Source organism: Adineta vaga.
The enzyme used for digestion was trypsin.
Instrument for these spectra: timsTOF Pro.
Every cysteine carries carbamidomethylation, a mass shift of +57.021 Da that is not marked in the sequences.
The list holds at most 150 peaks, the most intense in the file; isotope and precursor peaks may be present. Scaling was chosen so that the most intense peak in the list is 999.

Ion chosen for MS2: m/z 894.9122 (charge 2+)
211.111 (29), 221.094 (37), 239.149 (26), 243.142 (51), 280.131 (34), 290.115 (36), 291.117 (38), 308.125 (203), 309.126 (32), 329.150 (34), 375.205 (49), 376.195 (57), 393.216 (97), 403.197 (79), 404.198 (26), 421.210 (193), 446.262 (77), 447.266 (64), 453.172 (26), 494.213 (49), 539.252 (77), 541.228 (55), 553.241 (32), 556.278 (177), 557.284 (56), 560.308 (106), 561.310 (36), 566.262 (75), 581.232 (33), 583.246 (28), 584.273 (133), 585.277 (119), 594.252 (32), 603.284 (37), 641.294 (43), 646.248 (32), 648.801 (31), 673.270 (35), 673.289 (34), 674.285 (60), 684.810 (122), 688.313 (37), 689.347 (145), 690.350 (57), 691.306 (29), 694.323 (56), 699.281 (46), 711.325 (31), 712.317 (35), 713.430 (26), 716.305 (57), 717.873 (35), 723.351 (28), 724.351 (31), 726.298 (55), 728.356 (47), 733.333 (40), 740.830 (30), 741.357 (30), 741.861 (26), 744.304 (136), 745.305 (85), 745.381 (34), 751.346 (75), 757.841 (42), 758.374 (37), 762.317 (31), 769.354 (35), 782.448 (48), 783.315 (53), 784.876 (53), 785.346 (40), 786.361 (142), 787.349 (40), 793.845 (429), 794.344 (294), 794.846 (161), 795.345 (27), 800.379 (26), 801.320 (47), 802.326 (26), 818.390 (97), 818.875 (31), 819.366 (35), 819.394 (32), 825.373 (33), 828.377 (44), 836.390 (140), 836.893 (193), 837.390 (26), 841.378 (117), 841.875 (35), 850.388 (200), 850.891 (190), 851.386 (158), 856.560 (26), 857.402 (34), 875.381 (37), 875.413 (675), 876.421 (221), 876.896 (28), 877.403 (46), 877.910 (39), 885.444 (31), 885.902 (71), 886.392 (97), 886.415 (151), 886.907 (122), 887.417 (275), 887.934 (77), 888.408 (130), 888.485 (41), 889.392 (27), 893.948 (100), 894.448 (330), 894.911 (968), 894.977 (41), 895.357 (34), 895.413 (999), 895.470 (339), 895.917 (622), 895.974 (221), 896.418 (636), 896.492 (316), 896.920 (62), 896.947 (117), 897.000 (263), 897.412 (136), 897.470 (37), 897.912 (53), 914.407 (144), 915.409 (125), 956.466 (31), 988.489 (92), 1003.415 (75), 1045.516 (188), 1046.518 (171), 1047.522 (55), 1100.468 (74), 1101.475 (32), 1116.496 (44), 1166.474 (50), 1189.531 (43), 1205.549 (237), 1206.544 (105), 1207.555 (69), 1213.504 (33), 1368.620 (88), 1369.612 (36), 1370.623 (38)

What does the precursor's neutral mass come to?
Subtract 1.00728 from the m/z and multiply the result by 2: 1787.810 Da.

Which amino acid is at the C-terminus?
The residue is alanine (A).

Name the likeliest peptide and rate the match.
YGSLYCGIGEENKDLA, 0.99

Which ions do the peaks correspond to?
221.094: b2, 280.131: a3, 290.115: b3-H2O, 308.125: b3, 309.126: b3 M+1, 393.216: a4, 403.197: b4-H2O, 404.198: b4-H2O M+1, 421.210: b4, 446.262: y4, 556.278: a5, 557.284: a5 M+1, 560.308: y5, 561.310: y5 M+1, 566.262: b5-H2O, 584.273: b5, 603.284: y11++, 684.810: y12++, 689.347: y6, 690.350: y6 M+1, 716.305: a6, 726.298: b6-H2O, 741.357: y13++, 741.861: y13++ M+1, 744.304: b6, 745.305: b6 M+1, 783.315: b7-H2O, 784.876: y14++, 785.346: b14-NH3++, 793.845: b14++, 794.344: b14++ M+1, 794.846: b14++ M+2, 795.345: b14++ M+3, 800.379: y7-H2O, 801.320: b7, 802.326: b7 M+1, 818.390: y7, 819.394: y7 M+1, 841.378: b15-H2O++, 841.875: b15-H2O++ M+1, 850.388: b15++, 850.891: b15++ M+1, 851.386: b15++ M+2, 857.402: y8-H2O, 875.413: y8, 876.421: y8 M+1, 885.902: precursor-H2O++, 886.392: precursor-NH3++, 886.415: a8, 894.911: precursor++, 895.413: precursor++ M+1, 895.917: precursor++ M+2, 896.418: precursor++ M+3, 914.407: b8, 915.409: b8 M+1, 988.489: y9, 1045.516: y10, 1046.518: y10 M+1, 1047.522: y10 M+2, 1100.468: b10, 1101.475: b10 M+1, 1205.549: y11, 1206.544: y11 M+1, 1207.555: y11 M+2, 1368.620: y12, 1369.612: y12 M+1, 1370.623: y12 M+2